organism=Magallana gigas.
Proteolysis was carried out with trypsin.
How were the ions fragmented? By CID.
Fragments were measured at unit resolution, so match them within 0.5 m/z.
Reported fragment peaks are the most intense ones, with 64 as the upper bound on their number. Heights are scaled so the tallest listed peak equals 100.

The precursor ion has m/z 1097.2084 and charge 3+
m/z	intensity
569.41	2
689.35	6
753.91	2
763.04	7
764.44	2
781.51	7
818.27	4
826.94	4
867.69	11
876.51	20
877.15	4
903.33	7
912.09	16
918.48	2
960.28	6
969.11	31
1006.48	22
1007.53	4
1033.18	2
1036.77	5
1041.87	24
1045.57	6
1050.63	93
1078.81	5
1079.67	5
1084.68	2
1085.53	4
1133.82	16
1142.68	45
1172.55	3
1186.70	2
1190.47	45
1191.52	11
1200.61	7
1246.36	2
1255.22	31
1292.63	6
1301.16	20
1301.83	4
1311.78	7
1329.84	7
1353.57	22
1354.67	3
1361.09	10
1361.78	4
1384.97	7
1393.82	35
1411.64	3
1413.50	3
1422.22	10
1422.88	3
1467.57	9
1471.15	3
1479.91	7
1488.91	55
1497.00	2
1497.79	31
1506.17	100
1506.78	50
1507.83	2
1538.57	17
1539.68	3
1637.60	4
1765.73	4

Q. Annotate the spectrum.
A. 689.35 = y7; 1006.48 = y10; 1190.47 = y12; 1353.57 = y13; 1467.57 = y14; 1538.57 = y15; 1637.60 = y16; 1765.73 = y17; 1255.22 = y24^2+; 1311.78 = y25^2+; 1361.09 = y26^2+; 1411.64 = y27^2+; 1488.91 = y29^2+; 781.51 = b8; 918.48 = b9; 1200.61 = b12; 763.04 = b15^2+; 826.94 = b16^2+; 876.51 = b17^2+; 912.09 = b18^2+; 969.11 = b19^2+; 1050.63 = b20^2+; 1142.68 = b22^2+; 1301.16 = b25^2+; 1329.84 = b26^2+; 1393.82 = b27^2+; 1422.22 = b28^2+; 1506.17 = b30^2+; 867.69 = b17-H2O^2+; 1041.87 = b20-H2O^2+ or b20-NH3^2+; 1133.82 = b22-H2O^2+ or b22-NH3^2+; 1007.53 = y10 M+1; 1191.52 = y12 M+1; 1354.67 = y13 M+1; 1539.68 = y15 M+1

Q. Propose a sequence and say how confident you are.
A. NAQPGTVIHPGQPQVQVANYPSPGYGQGPAPY - very strong, 99%

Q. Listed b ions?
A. b8, b9, b12, b15, b16, b17, b18, b19, b20, b22, b25, b26, b27, b28 and b30.

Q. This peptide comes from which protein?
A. Cysteine and tyrosine-rich protein 1 (A0A8W8HYN1), residues 98 to 129 (not unique: other genes encoding it, 1).

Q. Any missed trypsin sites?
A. None were missed.